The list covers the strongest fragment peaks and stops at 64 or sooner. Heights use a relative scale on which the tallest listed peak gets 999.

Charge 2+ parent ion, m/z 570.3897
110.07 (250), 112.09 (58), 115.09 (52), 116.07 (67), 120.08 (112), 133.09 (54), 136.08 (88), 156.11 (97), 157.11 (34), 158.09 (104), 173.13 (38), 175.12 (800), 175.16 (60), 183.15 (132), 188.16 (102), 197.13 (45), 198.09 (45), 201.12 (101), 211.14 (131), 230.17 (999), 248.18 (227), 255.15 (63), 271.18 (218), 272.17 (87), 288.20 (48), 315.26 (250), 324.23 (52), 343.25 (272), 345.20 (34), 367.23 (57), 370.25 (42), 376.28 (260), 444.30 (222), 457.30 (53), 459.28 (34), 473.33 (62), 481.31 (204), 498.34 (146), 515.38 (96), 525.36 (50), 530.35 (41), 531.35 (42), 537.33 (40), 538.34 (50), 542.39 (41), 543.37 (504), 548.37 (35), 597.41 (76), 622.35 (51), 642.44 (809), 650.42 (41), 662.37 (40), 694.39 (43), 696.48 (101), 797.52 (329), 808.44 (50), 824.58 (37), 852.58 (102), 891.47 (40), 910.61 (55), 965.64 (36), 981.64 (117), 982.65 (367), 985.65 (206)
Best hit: [TMT6plex]-ITVVPILR
Confidence in the match: 0.99
Modifications: a TMT 6/10/11-plex tag on the N-terminus
Elemental formula: C51[13C]4H99N12[15N]O12
Monoisotopic mass: 1138.7641 Da
Matched intensity: 65%
Bonds covered: 6 of 7
Precursor neutral mass: 1138.765 Da
Residues whose order the peaks leave open: P5-I6
Fragment matches: 112.09 -> immonium R-NH3; 157.11 -> y1-H2O; 158.09 -> y1-NH3; 173.13 -> int(TV-CO); 175.12 -> y1; 183.15 -> int(PI-CO); 197.13 -> int(VP); 201.12 -> int(TV); 211.14 -> int(PI); 230.17 -> cleaved tag; 271.18 -> y2-NH3; 288.20 -> y2; 315.26 -> a1; 324.23 -> int(PIL); 343.25 -> b1; 444.30 -> b2; 481.31 -> y4-NH3; 498.34 -> y4; 515.38 -> a3; 525.36 -> b3-H2O; 543.37 -> b3; 597.41 -> y5; 642.44 -> b4; 696.48 -> y6; 797.52 -> y7; 824.58 -> a6; 852.58 -> b6

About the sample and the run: The protease here was trypsin.